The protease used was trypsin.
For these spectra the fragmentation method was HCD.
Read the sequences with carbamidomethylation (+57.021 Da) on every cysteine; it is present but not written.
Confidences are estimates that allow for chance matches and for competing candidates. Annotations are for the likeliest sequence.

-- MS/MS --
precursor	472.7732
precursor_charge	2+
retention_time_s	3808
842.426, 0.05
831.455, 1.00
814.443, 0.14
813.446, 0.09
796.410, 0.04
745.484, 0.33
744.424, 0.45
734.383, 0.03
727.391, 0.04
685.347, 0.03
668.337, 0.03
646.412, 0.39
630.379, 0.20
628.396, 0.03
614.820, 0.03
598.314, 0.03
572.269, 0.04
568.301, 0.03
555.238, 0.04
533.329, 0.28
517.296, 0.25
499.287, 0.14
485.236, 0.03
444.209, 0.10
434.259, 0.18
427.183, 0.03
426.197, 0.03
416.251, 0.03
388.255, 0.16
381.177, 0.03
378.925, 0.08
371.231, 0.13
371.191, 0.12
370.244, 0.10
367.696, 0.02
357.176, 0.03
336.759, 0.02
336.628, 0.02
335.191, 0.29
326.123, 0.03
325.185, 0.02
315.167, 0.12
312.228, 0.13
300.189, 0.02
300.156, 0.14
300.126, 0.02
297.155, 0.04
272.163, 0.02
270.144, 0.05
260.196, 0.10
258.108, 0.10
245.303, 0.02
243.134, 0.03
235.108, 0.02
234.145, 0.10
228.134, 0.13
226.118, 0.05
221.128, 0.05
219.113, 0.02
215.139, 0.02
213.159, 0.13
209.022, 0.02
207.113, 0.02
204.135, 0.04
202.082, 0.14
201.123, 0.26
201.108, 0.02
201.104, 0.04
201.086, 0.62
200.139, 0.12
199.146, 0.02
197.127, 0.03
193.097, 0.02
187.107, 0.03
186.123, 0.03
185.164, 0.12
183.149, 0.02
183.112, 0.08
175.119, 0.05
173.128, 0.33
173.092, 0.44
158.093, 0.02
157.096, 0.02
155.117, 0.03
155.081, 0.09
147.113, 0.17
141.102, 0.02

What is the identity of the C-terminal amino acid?
K, lysine.

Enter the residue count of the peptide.
8 amino acid residues.

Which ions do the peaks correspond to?
m/z 147.113: y1 +K
m/z 260.196: y2 +L
m/z 388.255: y3 +Q
m/z 517.296: y4 +E
m/z 630.379: y5 +L
m/z 744.424: y6 +N
m/z 831.455: y7 +S
m/z 201.123: b2 +IS
m/z 315.167: b3 +N
m/z 685.347: b6 +LEQ
m/z 370.244: y3-H2O
m/z 371.231: y3-NH3
m/z 499.287: y4-H2O
m/z 727.391: y6-NH3
m/z 813.446: y7-H2O
m/z 183.112: b2-H2O
m/z 297.155: b3-H2O
m/z 173.128: a2
m/z 200.139: internal NL-CO
m/z 202.082: internal SN
m/z 215.139: internal LE-CO
m/z 228.134: internal NL
m/z 243.134: internal LE
m/z 258.108: internal EQ
m/z 357.176: internal NLE
m/z 371.191: internal LEQ
m/z 444.209: internal SNLE
m/z 485.236: internal NLEQ

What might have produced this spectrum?
ISNLEQLK (prob. 0.99)
Likely also present: AEVLVVTSK (2+, m/z 473.29): b2 201.086, y2 234.145, b3 300.156, y3 335.191, y4 434.259, y5 533.329, y6 646.412, y7 745.484